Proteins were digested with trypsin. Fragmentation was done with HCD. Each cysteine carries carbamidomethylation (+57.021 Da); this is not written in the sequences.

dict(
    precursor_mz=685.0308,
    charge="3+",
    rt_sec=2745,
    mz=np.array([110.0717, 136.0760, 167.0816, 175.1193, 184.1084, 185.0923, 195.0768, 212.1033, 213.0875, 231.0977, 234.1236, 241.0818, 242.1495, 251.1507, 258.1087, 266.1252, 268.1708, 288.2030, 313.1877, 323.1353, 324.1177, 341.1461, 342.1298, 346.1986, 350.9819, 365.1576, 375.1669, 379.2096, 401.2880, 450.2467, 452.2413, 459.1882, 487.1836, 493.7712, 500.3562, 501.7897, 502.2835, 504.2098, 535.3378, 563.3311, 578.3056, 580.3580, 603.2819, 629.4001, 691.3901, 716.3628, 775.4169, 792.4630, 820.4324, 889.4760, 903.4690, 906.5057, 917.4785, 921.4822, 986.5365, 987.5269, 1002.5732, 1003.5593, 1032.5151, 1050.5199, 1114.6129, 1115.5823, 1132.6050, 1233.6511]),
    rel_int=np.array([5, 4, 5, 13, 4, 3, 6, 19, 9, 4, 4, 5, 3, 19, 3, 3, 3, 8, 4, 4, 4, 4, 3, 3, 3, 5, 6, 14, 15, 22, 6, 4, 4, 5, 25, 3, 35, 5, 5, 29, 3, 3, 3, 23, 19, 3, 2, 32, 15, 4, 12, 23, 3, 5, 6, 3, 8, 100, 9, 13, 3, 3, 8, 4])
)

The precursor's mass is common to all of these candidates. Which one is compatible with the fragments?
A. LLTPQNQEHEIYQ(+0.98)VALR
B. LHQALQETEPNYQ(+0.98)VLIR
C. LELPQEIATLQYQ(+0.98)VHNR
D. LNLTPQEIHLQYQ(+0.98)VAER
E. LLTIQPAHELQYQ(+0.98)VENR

Pick B, LHQALQETEPNYQ(+0.98)VLIR.

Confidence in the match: confident
Marked peaks: 110.0717 is imm. H; 136.0760 is imm. Y; 175.1193 is y1; 184.1084 is internal-PN-CO; 212.1033 is internal-PN; 213.0875 is internal-ET-H2O; 231.0977 is internal-ET; 242.1495 is internal-LQ; 251.1507 is b2; 258.1087 is internal-QE; 266.1252 is internal-HQ; 288.2030 is y2; 313.1877 is internal-QAL; 323.1353 is internal-EPN-H2O; 341.1461 is internal-EPN; 346.1986 is b6++; 375.1669 is internal-PNY; 379.2096 is b3; 401.2880 is y3; 450.2467 is b4; 452.2413 is b8-H2O++; 493.7712 is y8-NH3++; 500.3562 is y4; 502.2835 is y8++; 504.2098 is internal-EPNY; 535.3378 is a5; 563.3311 is b5; 603.2819 is internal-PNYQ(+0.98)V; 629.4001 is y5; 691.3901 is b6; 716.3628 is internal-PNYQ(+0.98)VL; 792.4630 is y6; 820.4324 is b7; 889.4760 is y7-NH3; 903.4690 is b8-H2O; 906.5057 is y7; 921.4822 is b8; 986.5365 is y8-NH3; 1003.5593 is y8; 1032.5151 is b9-H2O; 1050.5199 is b9; 1115.5823 is y9-NH3; 1132.6050 is y9; 1233.6511 is y10